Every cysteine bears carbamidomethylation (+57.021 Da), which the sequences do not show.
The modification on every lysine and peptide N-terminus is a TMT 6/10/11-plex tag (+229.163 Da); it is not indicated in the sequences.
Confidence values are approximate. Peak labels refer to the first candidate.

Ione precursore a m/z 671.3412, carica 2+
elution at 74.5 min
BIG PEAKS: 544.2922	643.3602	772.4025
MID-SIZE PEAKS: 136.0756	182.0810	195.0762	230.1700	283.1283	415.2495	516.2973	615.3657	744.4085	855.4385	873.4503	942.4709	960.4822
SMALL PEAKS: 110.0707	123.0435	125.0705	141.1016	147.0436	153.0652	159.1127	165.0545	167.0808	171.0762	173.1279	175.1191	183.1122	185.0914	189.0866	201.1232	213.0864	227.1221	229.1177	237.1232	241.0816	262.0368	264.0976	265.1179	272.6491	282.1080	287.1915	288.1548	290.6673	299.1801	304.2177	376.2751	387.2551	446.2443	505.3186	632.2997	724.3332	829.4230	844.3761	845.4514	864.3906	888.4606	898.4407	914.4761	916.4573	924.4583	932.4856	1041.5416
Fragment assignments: 136.0756 -> imm. Y; 171.0762 -> int TS-H2O; 173.1279 -> int VT-CO; 182.0810 -> y1+; 183.1122 -> int VT-H2O; 189.0866 -> int TS; 201.1232 -> int VT; 229.1177 -> int EV; 230.1700 -> tag ion; 265.1179 -> y2-H2O+; 283.1283 -> y2+; 287.1915 -> b1+; 288.1548 -> int TSV; 387.2551 -> a2+; 415.2495 -> b2+; 516.2973 -> a3+; 544.2922 -> b3+; 615.3657 -> a4+; 643.3602 -> b4+; 744.4085 -> a5+; 772.4025 -> b5+; 845.4514 -> a6+; 855.4385 -> b6-H2O+; 873.4503 -> b6+; 932.4856 -> a7+; 942.4709 -> b7-H2O+; 960.4822 -> b7+; 1041.5416 -> b8-H2O+
ID: GQEVETSVTY, probability 99%
Modifications: only the fixed ones; Formula: C55[13C]4H93N12[15N]O22; Calculated mass: 1340.6663 Da; Explained intensity: 78%; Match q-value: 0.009; Source protein: Cytochrome b5 type B (CYB5B, O43169); Residues: 17-26; Organism: Homo sapiens; Order not shown by the fragments: none

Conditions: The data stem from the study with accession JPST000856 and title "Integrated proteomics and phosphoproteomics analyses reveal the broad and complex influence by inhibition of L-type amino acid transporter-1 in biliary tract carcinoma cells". Material from Homo sapiens was analysed. Sample conditions: strain: KKU-100; material: biliary tract cancer cells; extract: whole proteome. The protease here was trypsin. Which instrument? Q Exactive.